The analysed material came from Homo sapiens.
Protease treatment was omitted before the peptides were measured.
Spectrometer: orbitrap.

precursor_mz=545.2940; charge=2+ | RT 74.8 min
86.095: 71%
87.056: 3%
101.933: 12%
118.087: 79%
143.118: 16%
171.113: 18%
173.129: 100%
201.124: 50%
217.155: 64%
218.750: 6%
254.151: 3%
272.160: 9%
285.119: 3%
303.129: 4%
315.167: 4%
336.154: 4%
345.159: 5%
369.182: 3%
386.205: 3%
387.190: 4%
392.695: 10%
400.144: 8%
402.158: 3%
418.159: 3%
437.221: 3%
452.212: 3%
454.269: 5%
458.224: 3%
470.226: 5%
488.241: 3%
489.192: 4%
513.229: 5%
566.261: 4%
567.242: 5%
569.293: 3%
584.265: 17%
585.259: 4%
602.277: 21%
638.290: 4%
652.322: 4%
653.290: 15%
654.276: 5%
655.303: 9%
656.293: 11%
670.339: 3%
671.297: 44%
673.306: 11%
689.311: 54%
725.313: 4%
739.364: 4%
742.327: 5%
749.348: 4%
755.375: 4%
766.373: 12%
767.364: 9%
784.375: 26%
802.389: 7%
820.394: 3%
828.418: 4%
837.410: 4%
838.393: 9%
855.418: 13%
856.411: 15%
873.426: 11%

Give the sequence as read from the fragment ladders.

Converting the precursor at m/z 545.2940 (2+) to neutral mass gives 1088.573 Da.

In the b series, reading runs from the N-terminus and begins at a proton (1.007):
b2 201.124: +200.117 = a gap (could be L/I + S, or T + V, in either order)
b3 272.160: +71.036 = A
b4 387.190: +115.030 = D
b5 488.241: +101.051 = T
b6 602.277: +114.036 = N
b7 689.311: +87.034 = S
b8 802.389: +113.078 = L/I
b9 873.426: +71.037 = A
Difference between MH+ less water and the last b ion: 198.14 = perhaps V + V

Reading, N- to C-terminus: <gap 200.117>ADTNSLA<gap 198.14> (unresolved stretches are given as masses). Any L could be I.

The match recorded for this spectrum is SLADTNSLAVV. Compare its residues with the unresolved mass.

200.117: SL, 200.116 by calculation
198.14: VV, 198.137 by calculation
The whole peptide comes to 1088.571 Da, against 1088.573 measured.

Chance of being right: 0.99
Labelled peaks:
- 86.095: Imm-L/I
- 87.056: Imm-N
- 118.087: y1
- 143.118: internal AV-CO
- 171.113: internal AV
- 173.129: a2
- 201.124: b2
- 217.155: y2
- 254.151: b3-H2O
- 272.160: b3
- 285.119: internal TNS-H2O
- 303.129: internal TNS
- 315.167: internal NSL
- 369.182: b4-H2O
- 386.205: internal NSLA
- 387.190: b4
- 418.159: internal DTNS
- 470.226: b5-H2O
- 488.241: b5
- 584.265: b6-H2O
- 585.259: b6-NH3
- 602.277: b6
- 671.297: b7-H2O
- 689.311: b7
- 784.375: b8-H2O
- 802.389: b8
- 855.418: b9-H2O
- 856.411: b9-NH3
- 873.426: b9